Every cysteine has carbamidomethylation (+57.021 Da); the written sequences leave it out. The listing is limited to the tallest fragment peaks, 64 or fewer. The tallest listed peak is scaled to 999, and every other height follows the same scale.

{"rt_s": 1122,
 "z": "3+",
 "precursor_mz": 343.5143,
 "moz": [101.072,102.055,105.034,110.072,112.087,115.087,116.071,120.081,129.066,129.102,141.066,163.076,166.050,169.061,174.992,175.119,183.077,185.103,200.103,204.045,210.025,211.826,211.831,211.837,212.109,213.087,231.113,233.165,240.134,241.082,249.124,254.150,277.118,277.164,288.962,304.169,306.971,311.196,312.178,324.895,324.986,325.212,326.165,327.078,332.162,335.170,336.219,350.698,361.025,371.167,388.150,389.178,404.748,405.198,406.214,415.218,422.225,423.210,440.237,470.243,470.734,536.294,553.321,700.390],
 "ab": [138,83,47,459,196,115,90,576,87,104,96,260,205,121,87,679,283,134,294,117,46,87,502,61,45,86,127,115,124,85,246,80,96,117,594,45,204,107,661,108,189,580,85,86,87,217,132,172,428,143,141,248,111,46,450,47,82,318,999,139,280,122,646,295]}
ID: AQEFLQHR (prob. 0.99)
Mass error: +1.1 ppm
Protein match: Actin-related protein 8 (ACTR8, Q9H981)
Observed mass: 1027.521 Da
Order not shown by the fragments: A1-Q2
Annotation: 101.072: immonium Q, 102.055: immonium E, 110.072: immonium H, 112.087: immonium R-NH3, 120.081: immonium F, 175.119: y1, 183.077: b2-NH3, 200.103: b2, 212.109: y3-NH3²⁺, 249.124: internal EF-CO, 277.118: internal EF, 277.164: y4²⁺, 312.178: y2, 350.698: y5²⁺, 406.214: y6-H2O²⁺, 415.218: y6²⁺, 422.225: y3-H2O, 423.210: y3-NH3, 440.237: y3, 470.243: y7-H2O²⁺, 470.734: y7-NH3²⁺, 536.294: y4-NH3, 553.321: y4, 700.390: y5

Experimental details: Sample organism: Homo sapiens. Recorded for this sample: strain: U2OS; material: cells; extract: SUMO-modified peptides enriched; method: Q Exactive HF, fractionated; fraction: fraction 3. Digestion protease: trypsin. The peptide ions were fragmented by HCD.